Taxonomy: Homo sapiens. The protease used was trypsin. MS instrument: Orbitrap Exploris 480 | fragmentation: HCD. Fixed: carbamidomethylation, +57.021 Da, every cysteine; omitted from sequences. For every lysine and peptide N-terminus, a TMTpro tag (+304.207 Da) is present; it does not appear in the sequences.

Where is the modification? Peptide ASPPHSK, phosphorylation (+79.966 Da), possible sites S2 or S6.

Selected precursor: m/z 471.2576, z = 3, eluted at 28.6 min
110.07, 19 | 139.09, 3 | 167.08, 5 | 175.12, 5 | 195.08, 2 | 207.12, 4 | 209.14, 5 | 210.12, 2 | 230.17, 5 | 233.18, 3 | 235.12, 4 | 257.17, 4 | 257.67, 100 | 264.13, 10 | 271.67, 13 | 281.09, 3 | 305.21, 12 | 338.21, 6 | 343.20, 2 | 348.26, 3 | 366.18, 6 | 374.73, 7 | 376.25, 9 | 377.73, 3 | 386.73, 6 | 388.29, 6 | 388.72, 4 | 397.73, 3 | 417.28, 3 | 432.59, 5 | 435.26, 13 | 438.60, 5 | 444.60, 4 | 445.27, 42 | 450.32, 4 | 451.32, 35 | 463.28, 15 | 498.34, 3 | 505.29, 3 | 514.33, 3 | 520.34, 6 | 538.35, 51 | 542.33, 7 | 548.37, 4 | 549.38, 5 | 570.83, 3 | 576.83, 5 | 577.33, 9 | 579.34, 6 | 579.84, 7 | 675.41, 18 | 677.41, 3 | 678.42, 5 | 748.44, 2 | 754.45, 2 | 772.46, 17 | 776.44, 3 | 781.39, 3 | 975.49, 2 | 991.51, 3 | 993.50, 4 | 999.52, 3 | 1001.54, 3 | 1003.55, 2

site: S2 | peptide: AS[Phospho]PPHSK. y2 at 538.35, y3 at 675.41 and y4 at 772.46 can be matched with the modification on S2, but not with it on S6.

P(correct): 0.99
Interpreted peaks:
451.32: y1
538.35: y2
675.41: y3
338.21: y3++
772.46: y4
386.73: y4++
435.26: y5++
376.25: b1
520.34: y2-H2O
754.45: y4-H2O
377.73: y4-H2O++
445.27: b2-H3PO4
542.33: b3-H3PO4
776.44: b5-H3PO4
388.72: b5-H3PO4++
348.26: a1
438.60: precursor-H3PO4+++
207.12: PH-CO internal
235.12: PH internal
110.07: imm. H
305.21: intact tag